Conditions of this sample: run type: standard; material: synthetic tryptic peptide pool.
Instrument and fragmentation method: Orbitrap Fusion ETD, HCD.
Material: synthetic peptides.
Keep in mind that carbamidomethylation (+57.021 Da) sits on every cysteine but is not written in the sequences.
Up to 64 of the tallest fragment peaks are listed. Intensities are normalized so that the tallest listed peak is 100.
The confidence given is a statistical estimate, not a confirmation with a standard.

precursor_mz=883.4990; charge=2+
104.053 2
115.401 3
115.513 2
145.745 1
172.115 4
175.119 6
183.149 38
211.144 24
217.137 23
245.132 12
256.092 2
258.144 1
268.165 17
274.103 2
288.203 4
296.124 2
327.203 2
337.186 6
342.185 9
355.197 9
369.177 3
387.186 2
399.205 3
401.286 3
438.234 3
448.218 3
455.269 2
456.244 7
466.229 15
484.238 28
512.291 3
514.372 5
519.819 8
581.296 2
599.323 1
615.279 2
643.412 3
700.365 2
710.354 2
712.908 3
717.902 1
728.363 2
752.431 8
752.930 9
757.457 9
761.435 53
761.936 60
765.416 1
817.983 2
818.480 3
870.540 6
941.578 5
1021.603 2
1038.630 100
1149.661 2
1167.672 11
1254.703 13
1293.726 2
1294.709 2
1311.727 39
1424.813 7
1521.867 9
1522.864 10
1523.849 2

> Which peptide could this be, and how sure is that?
1. MLPLGSEPALNELLLR (almost certain, 99%)

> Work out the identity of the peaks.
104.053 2 imm M
115.401 3 none
115.513 2 none
145.745 1 none
172.115 4 none
175.119 6 y_1
183.149 38 internal LP-CO
211.144 24 internal LP
217.137 23 a_2
245.132 12 b_2
256.092 2 internal GSE-H2O
258.144 1 internal LGS
268.165 17 internal PLG
274.103 2 internal GSE
288.203 4 y_2
296.124 2 none
327.203 2 none
337.186 6 none
342.185 9 b_3
355.197 9 internal PLGS
369.177 3 none
387.186 2 internal LGSE
399.205 3 none
401.286 3 y_3
438.234 3 none
448.218 3 none
455.269 2 b_4
456.244 7 none
466.229 15 none
484.238 28 internal PLGSE
512.291 3 b_5
514.372 5 y_4
519.819 8 y_9++
581.296 2 internal PLGSEP
599.323 1 b_6
615.279 2 none
643.412 3 y_5
700.365 2 a_7
710.354 2 b_7-H2O
712.908 3 y_13++
717.902 1 none
728.363 2 b_7
752.431 8 y_14-H2O++
752.930 9 y_14-H2O++ M+1
757.457 9 y_6
761.435 53 y_14++
761.936 60 y_14++ M+1
765.416 1 none
817.983 2 y_15++
818.480 3 y_15++ M+1
870.540 6 y_7
941.578 5 y_8
1021.603 2 y_9-NH3
1038.630 100 y_9
1149.661 2 y_10-H2O
1167.672 11 y_10
1254.703 13 y_11
1293.726 2 y_12-H2O
1294.709 2 y_12-NH3
1311.727 39 y_12
1424.813 7 y_13
1521.867 9 y_14
1522.864 10 y_14 M+1
1523.849 2 y_14 M+2